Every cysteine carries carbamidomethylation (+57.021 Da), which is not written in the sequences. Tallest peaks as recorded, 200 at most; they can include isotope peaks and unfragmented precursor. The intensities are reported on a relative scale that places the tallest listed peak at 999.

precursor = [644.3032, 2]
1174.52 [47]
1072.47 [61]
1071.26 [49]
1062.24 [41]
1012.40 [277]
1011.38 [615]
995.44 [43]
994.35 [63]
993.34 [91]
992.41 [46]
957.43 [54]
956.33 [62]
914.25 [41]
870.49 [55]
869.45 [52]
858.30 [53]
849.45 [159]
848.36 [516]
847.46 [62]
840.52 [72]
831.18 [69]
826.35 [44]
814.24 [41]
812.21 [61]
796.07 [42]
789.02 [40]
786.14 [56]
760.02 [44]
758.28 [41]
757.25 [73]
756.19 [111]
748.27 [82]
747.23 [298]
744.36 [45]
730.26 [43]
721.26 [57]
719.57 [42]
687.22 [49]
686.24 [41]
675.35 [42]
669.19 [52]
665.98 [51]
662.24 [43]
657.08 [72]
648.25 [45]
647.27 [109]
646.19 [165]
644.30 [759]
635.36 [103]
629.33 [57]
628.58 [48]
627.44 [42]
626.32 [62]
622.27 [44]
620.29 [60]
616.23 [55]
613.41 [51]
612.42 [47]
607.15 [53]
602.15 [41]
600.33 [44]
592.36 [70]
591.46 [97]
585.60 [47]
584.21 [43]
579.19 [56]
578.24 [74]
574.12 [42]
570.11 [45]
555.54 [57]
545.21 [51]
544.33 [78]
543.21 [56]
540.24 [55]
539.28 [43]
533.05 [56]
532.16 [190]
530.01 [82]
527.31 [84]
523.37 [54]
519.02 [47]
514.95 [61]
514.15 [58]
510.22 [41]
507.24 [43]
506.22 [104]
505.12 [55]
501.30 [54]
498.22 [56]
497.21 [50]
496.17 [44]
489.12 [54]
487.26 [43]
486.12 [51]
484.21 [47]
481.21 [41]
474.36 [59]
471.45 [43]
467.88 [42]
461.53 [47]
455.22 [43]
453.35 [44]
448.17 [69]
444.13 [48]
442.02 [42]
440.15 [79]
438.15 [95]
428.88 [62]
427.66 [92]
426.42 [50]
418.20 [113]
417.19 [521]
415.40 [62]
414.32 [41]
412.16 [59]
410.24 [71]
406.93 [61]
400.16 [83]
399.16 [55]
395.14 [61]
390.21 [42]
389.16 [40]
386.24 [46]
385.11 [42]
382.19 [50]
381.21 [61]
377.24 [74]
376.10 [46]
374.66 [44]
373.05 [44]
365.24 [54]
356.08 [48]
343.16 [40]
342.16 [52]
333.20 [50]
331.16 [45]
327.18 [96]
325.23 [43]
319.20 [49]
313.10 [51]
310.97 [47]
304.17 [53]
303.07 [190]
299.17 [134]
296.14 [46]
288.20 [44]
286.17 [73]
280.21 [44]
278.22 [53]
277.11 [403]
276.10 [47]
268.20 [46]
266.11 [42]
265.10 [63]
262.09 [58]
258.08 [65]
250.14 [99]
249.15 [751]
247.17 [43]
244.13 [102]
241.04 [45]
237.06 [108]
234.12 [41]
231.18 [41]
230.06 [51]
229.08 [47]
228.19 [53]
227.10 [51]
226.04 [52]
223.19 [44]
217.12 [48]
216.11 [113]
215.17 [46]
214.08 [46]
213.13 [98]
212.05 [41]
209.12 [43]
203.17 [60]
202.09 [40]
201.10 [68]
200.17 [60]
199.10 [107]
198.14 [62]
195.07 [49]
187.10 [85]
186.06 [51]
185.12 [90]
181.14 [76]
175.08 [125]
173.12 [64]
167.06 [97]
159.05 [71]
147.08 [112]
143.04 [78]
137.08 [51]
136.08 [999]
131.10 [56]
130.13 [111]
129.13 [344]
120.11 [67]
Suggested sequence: IYYTTNN[Deamidated]NQR
Certainty: 0.90
Other candidates: IYYTTNNN[Deamidated]QR, probability 0.05
Too few site-determining ions to place the modification firmly.
Modified residues: deamidation on N7 | Theoretical neutral mass: 1286.5891 Da | Precursor mass error: +2.1 ppm | Cleavages seen: 7 of 9 | Measured neutral mass: 1286.592 Da | Order not fixed by the main ion series: I1-Y2, T5-N6
Assigned peaks for the first candidate:
- 136.08: imm(Y)
- 249.15: a2
- 1011.38: y8
- 417.19: y3
- 848.36: y7
- 277.11: b2
- 747.23: y6
- 1012.40: y8 13C
- 303.07: y2
- 532.16: y4
- 849.45: y7 13C
- 175.08: y1
- 418.20: y3 13C
- 756.19: b6
- 506.22: y8++
- 635.36: prec-H2O++
- 993.34: y8-H2O
- 400.16: y3-NH3
- 748.27: y6 13C
- 440.15: b3
- 412.16: a3
- 533.05: y4 13C

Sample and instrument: The sample comes from Plasmodium berghei anka. Sample conditions: strain: ANKA. Low-resolution MS/MS; allow 0.5 m/z on fragment masses.